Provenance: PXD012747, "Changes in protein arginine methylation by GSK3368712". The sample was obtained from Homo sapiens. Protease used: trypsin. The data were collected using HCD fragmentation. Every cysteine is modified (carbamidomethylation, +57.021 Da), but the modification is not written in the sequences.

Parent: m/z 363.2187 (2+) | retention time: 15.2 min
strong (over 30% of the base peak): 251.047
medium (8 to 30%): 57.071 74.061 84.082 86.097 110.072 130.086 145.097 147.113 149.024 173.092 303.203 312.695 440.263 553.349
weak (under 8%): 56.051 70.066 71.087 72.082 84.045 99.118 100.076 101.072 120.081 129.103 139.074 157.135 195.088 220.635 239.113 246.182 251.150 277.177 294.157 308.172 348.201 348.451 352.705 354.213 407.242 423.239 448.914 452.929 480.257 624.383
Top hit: TALHGVK (99%)
Modified residues: none
Formula: C32H56N10O9
Monoisotopic mass: 724.4232 Da
Error: -0.4 ppm
Order taken from the database: none
Annotated peaks: 72.08 imm V, 74.06 a1, 84.08 imm K-NH3, 86.10 imm L/I, 110.07 imm H, 129.10 y1-H2O, 130.09 y1-NH3, 145.10 a2, 147.11 y1, 173.09 b2, 195.09 internal HG, 220.64 y4 2+, 246.18 y2, 251.15 internal LH, 277.18 y5 2+, 294.16 internal HGV, 303.20 y3, 308.17 internal LHG, 312.70 y6 2+, 354.21 parent-H2O 2+, 407.24 internal LHGV, 423.24 b4, 440.26 y4, 480.26 b5, 553.35 y5, 624.38 y6